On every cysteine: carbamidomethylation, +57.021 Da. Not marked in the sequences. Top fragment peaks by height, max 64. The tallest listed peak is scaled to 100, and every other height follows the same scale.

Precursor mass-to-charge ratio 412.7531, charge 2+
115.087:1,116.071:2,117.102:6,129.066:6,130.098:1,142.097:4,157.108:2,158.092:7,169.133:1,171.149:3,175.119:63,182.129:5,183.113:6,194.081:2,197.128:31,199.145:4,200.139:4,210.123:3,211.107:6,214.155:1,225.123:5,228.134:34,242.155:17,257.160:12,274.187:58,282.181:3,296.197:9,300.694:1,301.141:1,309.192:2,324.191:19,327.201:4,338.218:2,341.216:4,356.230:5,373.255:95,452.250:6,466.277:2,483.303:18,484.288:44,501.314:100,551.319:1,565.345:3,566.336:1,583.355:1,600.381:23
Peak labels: 175.119 is y(1) | 274.187 is y(2) | 373.255 is y(3) | 501.314 is y(4) | 600.381 is y(5) | 300.694 is y(5)++ | 225.123 is b(2) | 324.191 is b(3) | 452.250 is b(4) | 551.319 is b(5) | 157.108 is y(1)-H2O | 158.092 is y(1)-NH3 | 257.160 is y(2)-NH3 | 356.230 is y(3)-NH3 | 483.303 is y(4)-H2O | 484.288 is y(4)-NH3 | 583.355 is y(5)-NH3 | 197.128 is a(2) | 296.197 is a(3) | 171.149 is int(VV-CO) | 199.145 is int(VV) | 200.139 is int(VQ-CO) | 228.134 is int(VQ) | 327.201 is int(VQV) | 341.216 is int(IVQ)
Assignment: (-17.03)-QIVQVVR - very high, 99%
Modifications: cyclisation to pyroglutamate on the N-terminus
Precursor mass error: +0.1 ppm
Share of listed intensity explained: 87%
Backbone bonds with an ion: 5 of 6
Source protein: Terminal nucleotidyltransferase 5B (TENT5B, Q96A09)
Observed mass: 823.492 Da
Residues the ladder does not order: Q1-I2

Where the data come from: The sample derives from Homo sapiens. Peptides were produced with trypsin as the protease. Precursors were fragmented using HCD.